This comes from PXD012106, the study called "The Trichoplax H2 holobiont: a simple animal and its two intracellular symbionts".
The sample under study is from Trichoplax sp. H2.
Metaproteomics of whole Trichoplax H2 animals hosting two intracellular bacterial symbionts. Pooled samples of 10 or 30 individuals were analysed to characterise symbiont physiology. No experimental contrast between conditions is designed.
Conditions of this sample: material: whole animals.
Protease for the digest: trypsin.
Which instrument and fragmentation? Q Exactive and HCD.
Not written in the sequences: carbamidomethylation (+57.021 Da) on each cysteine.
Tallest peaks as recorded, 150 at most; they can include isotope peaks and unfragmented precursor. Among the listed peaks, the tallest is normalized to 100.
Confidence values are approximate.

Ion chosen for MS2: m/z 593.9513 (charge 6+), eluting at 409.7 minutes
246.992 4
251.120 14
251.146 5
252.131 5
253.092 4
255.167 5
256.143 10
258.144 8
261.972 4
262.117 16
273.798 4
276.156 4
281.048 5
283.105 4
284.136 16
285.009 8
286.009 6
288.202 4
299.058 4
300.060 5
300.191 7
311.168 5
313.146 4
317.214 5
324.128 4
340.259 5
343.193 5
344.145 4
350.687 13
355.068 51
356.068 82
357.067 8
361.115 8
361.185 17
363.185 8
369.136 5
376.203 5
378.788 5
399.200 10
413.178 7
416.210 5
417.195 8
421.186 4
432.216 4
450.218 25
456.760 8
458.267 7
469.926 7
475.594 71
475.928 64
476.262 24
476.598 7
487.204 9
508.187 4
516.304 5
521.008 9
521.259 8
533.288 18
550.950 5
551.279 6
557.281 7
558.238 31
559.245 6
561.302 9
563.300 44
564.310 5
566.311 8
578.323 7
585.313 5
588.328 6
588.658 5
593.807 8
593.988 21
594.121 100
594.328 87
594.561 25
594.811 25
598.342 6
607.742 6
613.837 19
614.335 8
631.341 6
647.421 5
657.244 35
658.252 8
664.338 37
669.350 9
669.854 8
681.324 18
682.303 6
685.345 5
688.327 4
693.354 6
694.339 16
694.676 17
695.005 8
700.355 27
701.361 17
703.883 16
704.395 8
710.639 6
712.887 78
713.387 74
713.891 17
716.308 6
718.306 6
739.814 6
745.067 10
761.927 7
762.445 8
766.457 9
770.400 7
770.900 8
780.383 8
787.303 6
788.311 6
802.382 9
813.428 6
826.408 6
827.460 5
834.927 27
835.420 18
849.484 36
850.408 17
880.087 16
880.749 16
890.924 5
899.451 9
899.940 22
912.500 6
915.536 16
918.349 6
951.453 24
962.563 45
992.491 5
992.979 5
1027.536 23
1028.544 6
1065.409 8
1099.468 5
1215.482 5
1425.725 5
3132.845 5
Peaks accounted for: 276.16 = y2 +EK, 363.19 = y3 +S, 450.22 = y4 +S, 563.30 = y5 +L, 700.36 = y6 +H, 350.69 = y6^2+, 912.50 = y8 +VL, 456.76 = y8^2+, 1027.54 = y9 +D, 578.32 = y10^2+ +K, 613.84 = y11^2+ +A, 712.89 = y13^2+ +PT, 475.59 = y13^3+, 770.40 = y14^2+ +D, 834.93 = y15^2+ +E, 899.45 = y16^2+ +E, 992.49 = y17^2+ +W, 694.34 = y18^3+ +P, 880.09 = y23^3+, 300.19 = b3 +SLV, 561.30 = b5 +NF, 739.81 = b13^2+, 258.14 = y2-H2O, 703.88 = y13-H2O^2+, 826.41 = y15-NH3^2+, 890.92 = y16-NH3^2+, 324.13 = HDA internal, 343.19 = KDV internal, 361.12 = MND internal, 361.19 = VNF internal, 413.18 = PWE internal, 416.21 = TAKD internal, 417.20 = LSSE internal, 487.20 = DPHH internal, 508.19 = FMND internal, 558.24 = PHHDA internal, 657.24 = PWEED internal, 475.93 = y13^3+ iso1, 476.26 = y13^3+ iso2, 476.60 = y13^3+ iso3, 559.25 = PHHDA internal iso1, 614.34 = y11^2+ iso1, 658.25 = PWEED internal iso1, 694.68 = y18^3+ iso1, 695.01 = y18^3+ iso2, 701.36 = y6 iso1, 713.39 = y13^2+ iso1, 713.89 = y13^2+ iso2, 770.90 = y14^2+ iso1, 1028.54 = y9 iso1
Matches:
* SLVNFMNDPHHDAPWEEDPTAKDVLHLSSEK	99%
Modifications: none
Precursor mass error: +3.4 ppm
Share of listed intensity explained: 43%
Bonds covered: 18 of 30
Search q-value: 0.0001
Protein: Thioredoxin domain-containing protein (TRIADDRAFT_53799, B3RQ72)
Position in protein: 129-159